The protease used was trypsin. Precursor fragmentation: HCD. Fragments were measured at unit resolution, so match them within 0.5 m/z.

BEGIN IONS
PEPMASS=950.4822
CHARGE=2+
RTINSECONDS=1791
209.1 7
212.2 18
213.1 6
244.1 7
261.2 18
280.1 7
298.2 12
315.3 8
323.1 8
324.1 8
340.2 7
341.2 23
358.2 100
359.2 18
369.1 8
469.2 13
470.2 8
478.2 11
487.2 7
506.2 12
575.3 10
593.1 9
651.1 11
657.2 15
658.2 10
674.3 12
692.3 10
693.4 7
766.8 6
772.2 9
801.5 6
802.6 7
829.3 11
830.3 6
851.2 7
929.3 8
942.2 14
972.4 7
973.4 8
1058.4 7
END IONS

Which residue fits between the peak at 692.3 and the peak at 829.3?
The gap comes to 137.0. The residue that fits is histidine (H), residue mass 137.1.

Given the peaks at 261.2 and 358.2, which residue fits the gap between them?
Gap: 97.0 | Match: proline (P) | Residue mass: 97.1

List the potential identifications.
PSLAHSVHVEADGLEPNK (99%)

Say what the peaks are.
y3: 358.2
a4 or y3-NH3: 341.2
y2: 261.2
y3 isotope: 359.2
y6: 657.2
precursor-NH3++: 942.2
y4-H2O: 469.2
b5: 506.2
b3: 298.2
b7-H2O: 674.3
a5: 478.2
b8: 829.3
b6-H2O: 575.3
b7: 692.3
b6: 593.1
y7: 772.2
b4: 369.1
y4: 487.2
y3-H2O: 340.2
y9: 972.4
b3-H2O: 280.1
y2-NH3: 244.1
y14++: 766.8
b8 isotope: 830.3